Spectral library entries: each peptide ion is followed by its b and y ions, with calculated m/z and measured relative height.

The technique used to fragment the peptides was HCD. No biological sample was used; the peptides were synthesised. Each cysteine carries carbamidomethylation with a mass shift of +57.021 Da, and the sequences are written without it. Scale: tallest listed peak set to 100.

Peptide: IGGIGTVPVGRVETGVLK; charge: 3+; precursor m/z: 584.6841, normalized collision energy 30
147.113 7 y1
171.113 16 b2
228.134 28 b3
260.197 10 y2
341.218 3 b4
416.287 1 y4
517.334 3 y5
529.322 1 y10²⁺
577.848 38 y11²⁺
627.382 10 y12²⁺
677.906 13 y13²⁺
706.417 100 y14²⁺
762.959 9 y15²⁺
791.470 26 y16²⁺
794.477 2 b9
819.981 67 y17²⁺
1154.689 14 y11

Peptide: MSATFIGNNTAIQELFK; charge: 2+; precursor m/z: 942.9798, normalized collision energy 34
147.113 33 y1
219.080 100 b2
294.181 29 y2
407.265 21 y3
536.308 29 y4
664.366 44 y5
777.451 35 y6
848.488 20 y7
949.535 19 y8

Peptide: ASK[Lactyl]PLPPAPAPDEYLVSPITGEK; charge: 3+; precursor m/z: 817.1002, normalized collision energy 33
147.113 26 y1
159.076 5 b2
333.177 21 y3
359.193 26 b3
434.225 30 y4
456.245 16 b4
569.329 22 b5
644.361 67 y6
724.369 10 y13²⁺
731.393 100 y7
808.414 9 y15²⁺
830.462 68 y8
834.472 29 b8
940.986 69 y18²⁺
943.546 30 y9
1002.562 10 b10
1106.609 19 y10
1235.652 10 y11
1350.679 7 y12
1447.731 30 y13
1615.821 6 y15

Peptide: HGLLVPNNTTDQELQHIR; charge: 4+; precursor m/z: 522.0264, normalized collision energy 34
175.119 30 y1
195.088 31 b2
213.135 2 y3²⁺
288.203 17 y2
308.172 51 b3
309.192 1 b6²⁺
333.706 5 y5²⁺
398.227 2 y6²⁺
421.256 100 b4
423.235 1 b8²⁺
425.262 40 y3
462.257 6 y7²⁺
473.759 1 b9²⁺
519.770 11 y8²⁺
520.324 97 b5
522.594 5 y13³⁺
553.320 42 y4
570.294 14 y9²⁺
617.377 1 b6
620.818 9 y10²⁺
666.405 37 y5
677.839 6 y11²⁺
731.420 6 b7
734.861 4 y12²⁺
783.387 6 y13²⁺
795.447 27 y6
845.463 3 b8
889.463 1 y15²⁺
923.506 22 y7
1038.533 22 y8
1139.580 14 y9
1240.628 4 y10
1354.671 2 y11
1468.714 1 y12

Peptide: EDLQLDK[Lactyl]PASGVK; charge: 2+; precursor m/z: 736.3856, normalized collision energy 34
147.113 14 y1
245.077 49 b2
246.181 4 y2
303.203 10 y3
358.161 11 b3
390.235 22 y4
461.272 5 y5
486.219 5 b4
506.253 5 b8²⁺
558.325 100 y6
599.304 5 b5
758.441 43 y7
873.468 58 y8
986.552 67 y9
1114.610 12 y10
1227.694 4 y11